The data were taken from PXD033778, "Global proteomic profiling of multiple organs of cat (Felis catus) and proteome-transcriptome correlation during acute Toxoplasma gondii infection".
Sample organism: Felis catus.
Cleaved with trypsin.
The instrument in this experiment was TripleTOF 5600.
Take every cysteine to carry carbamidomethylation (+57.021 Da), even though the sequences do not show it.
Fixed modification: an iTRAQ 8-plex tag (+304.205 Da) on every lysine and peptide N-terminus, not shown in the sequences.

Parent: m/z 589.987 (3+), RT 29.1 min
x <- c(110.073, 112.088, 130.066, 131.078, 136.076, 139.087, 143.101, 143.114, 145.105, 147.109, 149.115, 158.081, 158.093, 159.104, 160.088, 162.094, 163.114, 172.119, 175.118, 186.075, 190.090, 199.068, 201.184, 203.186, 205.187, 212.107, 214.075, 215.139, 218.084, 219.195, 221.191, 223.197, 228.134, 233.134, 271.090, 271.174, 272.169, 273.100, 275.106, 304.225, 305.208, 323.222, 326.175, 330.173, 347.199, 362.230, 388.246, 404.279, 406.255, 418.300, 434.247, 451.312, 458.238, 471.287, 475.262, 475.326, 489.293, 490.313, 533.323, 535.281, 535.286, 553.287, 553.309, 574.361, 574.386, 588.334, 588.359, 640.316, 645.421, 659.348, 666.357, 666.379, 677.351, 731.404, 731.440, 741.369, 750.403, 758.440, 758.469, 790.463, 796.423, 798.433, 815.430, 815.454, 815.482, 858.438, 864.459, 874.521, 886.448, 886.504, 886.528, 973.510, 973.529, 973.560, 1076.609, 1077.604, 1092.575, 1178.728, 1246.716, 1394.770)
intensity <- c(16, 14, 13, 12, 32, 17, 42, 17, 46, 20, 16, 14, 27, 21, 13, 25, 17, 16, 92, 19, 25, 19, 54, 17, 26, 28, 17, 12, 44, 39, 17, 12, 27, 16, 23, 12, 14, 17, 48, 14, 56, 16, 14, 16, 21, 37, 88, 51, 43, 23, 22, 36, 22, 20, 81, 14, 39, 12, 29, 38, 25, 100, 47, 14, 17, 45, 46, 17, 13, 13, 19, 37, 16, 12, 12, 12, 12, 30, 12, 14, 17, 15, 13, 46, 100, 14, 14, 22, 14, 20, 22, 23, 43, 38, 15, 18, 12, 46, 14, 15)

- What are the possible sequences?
  TM[Oxidation]LESAGGLIQTAR
Certainty: very high
Competing matches: none in contention

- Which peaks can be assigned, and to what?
  - 815.48: y(8)
- 553.29: b(2)
- 175.12: y(1)
- 475.26: y(4)
- 305.21: whole tag
- 588.33: y(5)
- 406.26: b(1)
- 973.53: y(10)
- 489.29: b(2)-CH4SO
- 666.38: b(3)
- 758.44: y(7)
- 158.09: y(1)-NH3
- 535.29: b(2)-H2O
- 458.24: y(4)-NH3
- 347.20: y(3)
- 886.50: y(9)
- 330.17: y(3)-NH3
- 798.43: y(8)-NH3
- 864.46: b(5)-H2O

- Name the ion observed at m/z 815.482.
  The identity of the m/z 815.482 peak is y(8): the last 8 residues (GGLIQTAR), charge 1+.

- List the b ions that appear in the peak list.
  b1, b2 and b3.

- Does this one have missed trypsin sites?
  Missed cleavages: none.

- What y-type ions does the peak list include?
  y1, y3, y4, y5, y7, y8, y9 and y10.